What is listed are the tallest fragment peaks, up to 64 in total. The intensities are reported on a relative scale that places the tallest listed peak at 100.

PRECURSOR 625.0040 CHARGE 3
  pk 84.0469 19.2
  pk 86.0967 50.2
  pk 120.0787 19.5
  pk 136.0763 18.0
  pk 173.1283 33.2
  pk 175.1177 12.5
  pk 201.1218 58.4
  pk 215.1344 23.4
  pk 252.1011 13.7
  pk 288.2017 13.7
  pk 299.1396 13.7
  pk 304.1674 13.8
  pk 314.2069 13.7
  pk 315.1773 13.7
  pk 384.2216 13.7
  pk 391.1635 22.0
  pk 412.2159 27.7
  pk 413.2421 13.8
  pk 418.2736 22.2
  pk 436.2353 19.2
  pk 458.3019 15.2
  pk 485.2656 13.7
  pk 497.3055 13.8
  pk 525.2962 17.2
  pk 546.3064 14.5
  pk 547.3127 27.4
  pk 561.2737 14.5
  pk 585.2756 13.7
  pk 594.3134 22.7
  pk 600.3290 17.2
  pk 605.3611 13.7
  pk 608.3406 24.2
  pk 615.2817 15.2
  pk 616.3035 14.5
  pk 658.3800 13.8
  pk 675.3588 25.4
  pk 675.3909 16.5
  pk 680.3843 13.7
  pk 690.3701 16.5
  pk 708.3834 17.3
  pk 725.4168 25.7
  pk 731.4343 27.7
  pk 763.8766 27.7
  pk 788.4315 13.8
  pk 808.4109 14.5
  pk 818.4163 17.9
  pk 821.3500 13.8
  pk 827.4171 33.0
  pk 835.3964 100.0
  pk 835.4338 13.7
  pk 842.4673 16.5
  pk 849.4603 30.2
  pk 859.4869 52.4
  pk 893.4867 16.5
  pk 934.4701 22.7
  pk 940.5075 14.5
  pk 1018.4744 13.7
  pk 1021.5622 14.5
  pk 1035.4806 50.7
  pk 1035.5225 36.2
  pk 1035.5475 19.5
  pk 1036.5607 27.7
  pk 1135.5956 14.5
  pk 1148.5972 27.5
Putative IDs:
- SILPSNLLTVC[Carbamidomethyl]QEGTLK (0.99)
Precursor mass error: -6.7 ppm | Protein: Phosphatidylinositol 4-kinase alpha (PI4KA, P42356) | Observed mass: 1871.990 Da | Order not fixed by the main ion series: P4-L7, G14-K17
Fragment assignments: 418.2736 (y4+), 547.3127 (y5+), 675.3588 (y6+), 835.3964 (y7+), 934.4701 (y8+), 1035.5225 (y9+), 1148.5972 (y10+), 893.4867 (y16++), 201.1218 (b2+), 314.2069 (b3+), 725.4168 (b7+), 1018.4744 (y9-NH3+), 594.3134 (b6-H2O+), 708.3834 (b7-NH3+), 173.1283 (a2+), 412.2159 (int LPSN), 86.0967 (imm(L/I))

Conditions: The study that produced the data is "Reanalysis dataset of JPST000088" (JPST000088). Biological source: Homo sapiens. Digestion protease: trypsin. The instrument was TripleTOF 5600.